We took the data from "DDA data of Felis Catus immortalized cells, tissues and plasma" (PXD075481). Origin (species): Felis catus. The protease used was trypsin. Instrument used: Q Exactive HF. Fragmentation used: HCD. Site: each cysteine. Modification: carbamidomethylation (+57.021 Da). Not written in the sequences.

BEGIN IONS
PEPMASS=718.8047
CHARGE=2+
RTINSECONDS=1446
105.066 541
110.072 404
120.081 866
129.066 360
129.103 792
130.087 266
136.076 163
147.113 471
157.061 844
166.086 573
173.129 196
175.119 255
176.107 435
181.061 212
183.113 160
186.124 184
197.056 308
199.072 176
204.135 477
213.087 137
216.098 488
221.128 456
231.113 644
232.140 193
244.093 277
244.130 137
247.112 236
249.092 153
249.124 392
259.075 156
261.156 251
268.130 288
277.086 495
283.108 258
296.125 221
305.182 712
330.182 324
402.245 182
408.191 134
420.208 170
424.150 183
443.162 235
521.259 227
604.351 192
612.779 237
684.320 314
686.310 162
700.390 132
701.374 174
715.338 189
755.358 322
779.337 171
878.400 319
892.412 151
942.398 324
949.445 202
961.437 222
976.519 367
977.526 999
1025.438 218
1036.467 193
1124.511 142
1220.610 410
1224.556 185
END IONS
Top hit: FTVM(ox)YNEQM(ox)GGK 0.99
Share of listed intensity explained: 34%; Bonds covered: 7 of 11; Protein: Methyltransferase type 11 domain-containing protein (METTL7A, A0ABI8ADC6); Protein's organism: Felis catus; Precursor neutral mass: 1435.595 Da; Order not fixed by the main ion series: F1-T2, V3-M4, N6-Q8
Interpreted peaks: y1+ at 147.113; y2+ at 204.135; y3+ at 261.156; y4+ at 408.191; y7+ at 779.337; y8+ at 942.398; b2+ at 249.124; y1-H2O+ at 129.103; y1-NH3+ at 130.087; y2-H2O+ at 186.124; y3-NH3+ at 244.130; y7-CH4SO+ at 715.338; y8-CH4SO+ at 878.400; y9-CH4SO+ at 1025.438; y10-CH4SO+ at 1124.511; b2-H2O+ at 231.113; b3-H2O+ at 330.182; a2+ at 221.128; immonium F at 120.081; immonium Y at 136.076